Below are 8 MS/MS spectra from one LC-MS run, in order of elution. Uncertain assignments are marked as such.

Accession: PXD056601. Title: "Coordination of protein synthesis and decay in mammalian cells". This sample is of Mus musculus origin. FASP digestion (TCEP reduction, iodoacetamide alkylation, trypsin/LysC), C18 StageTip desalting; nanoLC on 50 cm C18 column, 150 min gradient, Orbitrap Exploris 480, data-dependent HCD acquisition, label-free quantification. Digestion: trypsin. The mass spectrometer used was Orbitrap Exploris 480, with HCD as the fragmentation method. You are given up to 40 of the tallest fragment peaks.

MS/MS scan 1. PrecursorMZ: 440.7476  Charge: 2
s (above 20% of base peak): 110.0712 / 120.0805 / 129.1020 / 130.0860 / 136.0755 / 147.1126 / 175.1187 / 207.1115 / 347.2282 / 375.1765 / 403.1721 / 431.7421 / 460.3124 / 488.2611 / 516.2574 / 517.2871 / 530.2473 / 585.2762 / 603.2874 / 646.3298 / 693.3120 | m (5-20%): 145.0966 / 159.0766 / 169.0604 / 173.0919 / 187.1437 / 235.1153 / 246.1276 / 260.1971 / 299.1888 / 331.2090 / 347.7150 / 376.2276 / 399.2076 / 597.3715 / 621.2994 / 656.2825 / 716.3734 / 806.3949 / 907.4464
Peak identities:
ion	m/z
y1	147.11
y2	260.20
y3	347.23
y4	460.31
y5	597.37
y5^2+	299.19
y6^2+	347.72
y7^2+	376.23
b6	621.30
y1-H2O	129.10
y1-NH3	130.09
b2-H2O	169.06
b4-H2O	403.17
b5-H2O	516.26
b6-H2O	603.29
b7-H2O	716.37
a2	159.08
prec-H2O^2+	431.74
Imm-H	110.07
Assignment: EGPHLSLK
Certainty: 0.99
Alternatives: n/a

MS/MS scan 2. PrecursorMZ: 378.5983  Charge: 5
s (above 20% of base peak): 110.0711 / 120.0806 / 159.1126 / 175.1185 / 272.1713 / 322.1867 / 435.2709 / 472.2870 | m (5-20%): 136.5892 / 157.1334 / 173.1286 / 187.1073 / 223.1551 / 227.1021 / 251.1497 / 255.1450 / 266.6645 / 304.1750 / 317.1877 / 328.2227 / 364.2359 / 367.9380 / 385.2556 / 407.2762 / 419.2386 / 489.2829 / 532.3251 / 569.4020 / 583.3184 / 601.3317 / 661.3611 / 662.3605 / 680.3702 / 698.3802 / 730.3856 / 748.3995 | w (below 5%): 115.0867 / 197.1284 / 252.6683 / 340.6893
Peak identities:
ion	m/z
y1	175.12
y2	272.17
y2^2+	136.59
y3	385.26
y4	532.33
y4^2+	266.66
y5	661.36
y12^2+	730.39
y2-NH3	255.15
Imm-F	120.08
y5 M+1	662.36
Assignment: DIAENLQLC(+57.02)LGEFLPR selected as M+1
Certainty: 0.90
Alternatives: n/a

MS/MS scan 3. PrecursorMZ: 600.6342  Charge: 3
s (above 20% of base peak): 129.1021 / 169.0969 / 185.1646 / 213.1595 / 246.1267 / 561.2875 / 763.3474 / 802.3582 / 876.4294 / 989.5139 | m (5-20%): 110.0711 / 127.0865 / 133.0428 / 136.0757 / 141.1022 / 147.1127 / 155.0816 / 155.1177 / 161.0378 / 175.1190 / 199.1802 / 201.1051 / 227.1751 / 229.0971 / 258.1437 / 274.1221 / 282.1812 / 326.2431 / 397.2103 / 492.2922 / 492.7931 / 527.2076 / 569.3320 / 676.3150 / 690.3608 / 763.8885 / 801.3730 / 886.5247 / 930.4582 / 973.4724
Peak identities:
ion	m/z
y1	147.11
y7	802.36
y8	930.46
y14^2+	763.89
b2	274.12
y1-H2O	129.10
y2-H2O	258.14
a1	133.04
a2	246.13
int. IPA	282.18
int. PALD	397.21
int. PANED	527.21
Assignment: C(+57.02)IPALDSLKPANEDQ(+0.98)K
Certainty: 0.50
Alternatives: C(+57.02)IPALDSLKPAN(+0.98)EDQK, 0.30
Localization is not certain.

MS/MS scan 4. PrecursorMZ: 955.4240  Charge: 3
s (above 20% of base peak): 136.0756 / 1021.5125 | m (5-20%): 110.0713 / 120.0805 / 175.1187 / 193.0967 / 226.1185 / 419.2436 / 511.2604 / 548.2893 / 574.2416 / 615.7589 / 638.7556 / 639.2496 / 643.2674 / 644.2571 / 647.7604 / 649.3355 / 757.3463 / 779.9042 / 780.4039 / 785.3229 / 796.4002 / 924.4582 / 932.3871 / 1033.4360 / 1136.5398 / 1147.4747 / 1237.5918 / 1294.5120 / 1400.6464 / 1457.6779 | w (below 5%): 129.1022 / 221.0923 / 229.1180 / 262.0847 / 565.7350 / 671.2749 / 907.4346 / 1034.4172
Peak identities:
ion	m/z
y1	175.12
y3	419.24
y4	548.29
y5	649.34
y6	796.40
y7	924.46
y8	1021.51
y8^2+	511.26
y9	1136.54
y10	1237.59
y11	1400.65
y12	1457.68
b2	229.12
b5	671.27
b6	785.32
b7	932.39
b8	1033.44
b9	1147.47
b9^2+	574.24
b10	1294.51
b10^2+	647.76
y7-NH3	907.43
b9-NH3^2+	565.74
b10-H2O^2+	638.76
b10-NH3^2+	639.25
int. GY-CO	193.10
int. GY	221.09
int. PQ	226.12
int. NM(+15.99)	262.08
Imm-H	110.07
Imm-F	120.08
Imm-Y	136.08
Assignment: LDW(+31.99)SHNFTNM(+15.99)LGYTDPQFTELMR
Certainty: 0.85
Alternatives: n/a

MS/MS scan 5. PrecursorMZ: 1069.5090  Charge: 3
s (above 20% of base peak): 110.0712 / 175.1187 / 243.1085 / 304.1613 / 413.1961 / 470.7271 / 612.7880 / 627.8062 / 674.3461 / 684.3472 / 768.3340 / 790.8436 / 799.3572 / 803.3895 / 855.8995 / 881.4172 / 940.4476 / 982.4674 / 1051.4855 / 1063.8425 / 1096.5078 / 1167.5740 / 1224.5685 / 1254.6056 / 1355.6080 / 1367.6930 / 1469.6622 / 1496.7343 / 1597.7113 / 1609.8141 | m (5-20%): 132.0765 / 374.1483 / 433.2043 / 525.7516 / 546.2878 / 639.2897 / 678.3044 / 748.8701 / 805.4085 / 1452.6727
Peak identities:
ion	m/z
y1	175.12
y2	304.16
y3	433.20
y4	546.29
y5	674.35
y6	803.39
y7	940.45
y7^2+	470.73
y9	1167.57
y10	1254.61
y10^2+	627.81
y11	1367.69
y11^2+	684.35
y12	1496.73
y12^2+	748.87
y13	1609.81
y13^2+	805.41
b3	413.20
b5	639.29
b6	768.33
b7	881.42
b8	982.47
b9	1096.51
b10	1224.57
b10^2+	612.79
b11	1355.61
b11^2+	678.30
b12	1469.66
b13	1597.71
b13^2+	799.36
b14^2+	855.90
y8-NH3	1051.49
y8-H2O^2+	525.75
b13-NH3^2+	790.84
prec-NH3^3+	1063.84
int. NQ	243.11
int. NQM	374.15
Imm-H	110.07
Assignment: C(+39.99)LRPEELTNQMNQIEISVQHEQLEER
Certainty: 0.70
Alternatives: n/a

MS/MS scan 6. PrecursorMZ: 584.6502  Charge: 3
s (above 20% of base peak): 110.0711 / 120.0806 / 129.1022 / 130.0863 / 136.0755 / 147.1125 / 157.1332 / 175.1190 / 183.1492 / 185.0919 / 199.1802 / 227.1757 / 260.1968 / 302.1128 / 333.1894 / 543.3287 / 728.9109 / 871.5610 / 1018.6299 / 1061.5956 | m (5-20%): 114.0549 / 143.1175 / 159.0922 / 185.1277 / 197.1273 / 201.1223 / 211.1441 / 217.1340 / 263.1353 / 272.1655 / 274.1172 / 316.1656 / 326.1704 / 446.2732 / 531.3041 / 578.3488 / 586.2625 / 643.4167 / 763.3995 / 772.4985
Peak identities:
ion	m/z
y1	147.11
y2	260.20
y6	643.42
y10	1061.60
y10^2+	531.30
y13^2+	763.40
b2	227.18
y1-H2O	129.10
y1-NH3	130.09
a2	199.18
Imm-Y	136.08
Imm-W	159.09
Assignment: IIDWYPDAIAQLALK with a sodium ion in place of a proton (+21.982 Da) (unlocalised)
Certainty: 0.40
Alternatives: n/a

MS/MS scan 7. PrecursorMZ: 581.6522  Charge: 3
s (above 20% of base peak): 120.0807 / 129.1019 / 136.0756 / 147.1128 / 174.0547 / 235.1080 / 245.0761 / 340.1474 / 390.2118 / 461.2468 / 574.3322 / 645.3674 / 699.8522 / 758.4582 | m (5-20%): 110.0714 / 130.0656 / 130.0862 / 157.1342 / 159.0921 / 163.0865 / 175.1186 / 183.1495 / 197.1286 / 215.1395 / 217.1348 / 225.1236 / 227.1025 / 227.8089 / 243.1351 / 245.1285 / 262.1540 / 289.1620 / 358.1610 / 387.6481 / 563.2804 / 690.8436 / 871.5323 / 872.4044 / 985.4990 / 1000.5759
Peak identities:
ion	m/z
y1	175.12
y3	289.16
y4	390.21
y5	461.25
y6	574.33
y7	645.37
y8	758.46
y9	871.53
y10	1000.58
b8	872.40
b9	985.50
a1	163.09
a2	262.15
int. EI-CO	215.14
int. EI-H2O	225.12
int. PE	227.10
int. EI	243.14
Imm-W	159.09
Assignment: W(+3.99)VGGPEIELIAIATGGR
Certainty: 0.90
Alternatives: n/a

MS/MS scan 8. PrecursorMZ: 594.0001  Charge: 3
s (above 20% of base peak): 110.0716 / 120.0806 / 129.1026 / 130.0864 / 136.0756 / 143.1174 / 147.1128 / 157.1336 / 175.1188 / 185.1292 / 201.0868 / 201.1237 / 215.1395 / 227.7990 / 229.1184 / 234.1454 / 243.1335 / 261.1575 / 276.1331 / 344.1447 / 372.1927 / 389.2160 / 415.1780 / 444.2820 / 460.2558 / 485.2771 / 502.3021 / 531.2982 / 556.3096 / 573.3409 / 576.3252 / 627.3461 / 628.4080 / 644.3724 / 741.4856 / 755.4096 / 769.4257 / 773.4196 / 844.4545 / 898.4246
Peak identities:
ion	m/z
y1	147.11
y2	234.15
y4	444.28
y6	628.41
y7	741.49
y14^2+	769.43
y15^3+	556.31
b2	243.13
y1-H2O	129.10
y1-NH3	130.09
a2	215.14
Imm-F	120.08
Assignment: LEDTAFQVLLALPLSK with a sodium ion in place of a proton (+21.982 Da); the site is not settled
Certainty: 0.40
Alternatives: n/a